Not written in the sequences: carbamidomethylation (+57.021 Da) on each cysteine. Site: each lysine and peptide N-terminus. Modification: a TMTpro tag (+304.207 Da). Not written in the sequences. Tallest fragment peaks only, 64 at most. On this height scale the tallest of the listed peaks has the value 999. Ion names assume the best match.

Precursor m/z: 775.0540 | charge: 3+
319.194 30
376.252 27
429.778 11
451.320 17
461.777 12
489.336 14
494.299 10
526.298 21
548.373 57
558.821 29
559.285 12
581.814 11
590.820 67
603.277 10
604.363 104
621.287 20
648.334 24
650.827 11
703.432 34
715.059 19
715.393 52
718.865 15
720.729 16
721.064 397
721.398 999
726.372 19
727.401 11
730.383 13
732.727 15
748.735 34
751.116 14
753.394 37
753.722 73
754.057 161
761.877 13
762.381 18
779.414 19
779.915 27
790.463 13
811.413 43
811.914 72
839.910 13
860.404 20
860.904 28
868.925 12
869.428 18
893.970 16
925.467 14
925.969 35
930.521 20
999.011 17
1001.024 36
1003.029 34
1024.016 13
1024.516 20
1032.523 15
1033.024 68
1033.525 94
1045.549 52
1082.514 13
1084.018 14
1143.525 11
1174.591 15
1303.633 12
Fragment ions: y1 = 451.320 | y2 = 548.373 | y5(2+) = 461.777 | y6(2+) = 526.298 | y7(2+) = 590.820 | y8(2+) = 648.334 | y12(2+) = 860.404 | b1 = 376.252 | b2 = 489.336 | b3 = 604.363 | b4 = 703.432 | b5 = 790.463 | b8 = 1143.525 | y5-64(2+) = 429.778 | y6-64(2+) = 494.299 | y7-64(2+) = 558.821 | y7-18(2+) = 581.814 | y11-98(2+) = 761.877 | y12-98(2+) = 811.413 | y13-98(2+) = 868.925 | y14-98(2+) = 925.467 | b7-98 = 930.521 | b8-98 = 1045.549 | b9-98 = 1174.591 | b10-98 = 1303.633 | precursor-64(3+) = 753.722 | precursor-64(3+) iso1 = 754.057 | y11-98(2+) iso1 = 762.381 | y12-98(2+) iso1 = 811.914 | y12(2+) iso1 = 860.904 | y13-98(2+) iso1 = 869.428
Best candidate: ALDVSAS[Phospho]DEEM[Oxidation]ARPK (strong) or ALDVS[Phospho]ASDEEM[Oxidation]ARPK (very weak)
The site of the modification is ambiguous.
Molecular formula: C82[13C]14H162N21[15N]4O36PS
Monoisotopic mass: 2322.1424 Da
Intensity explained: 32%
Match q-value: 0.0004
Source protein: Acylamino-acid-releasing enzyme (Apeh, Q8R146)
Location: 181-195
Taxon: Mus musculus
Stretches of unproven order: A6-S7, M11-R13

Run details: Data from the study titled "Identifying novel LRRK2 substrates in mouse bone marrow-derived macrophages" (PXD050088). The biological material was derived from Mus musculus. Proteolysis: trypsin. The peptide ions were fragmented by CID; the mass spectrometer was Orbitrap Eclipse.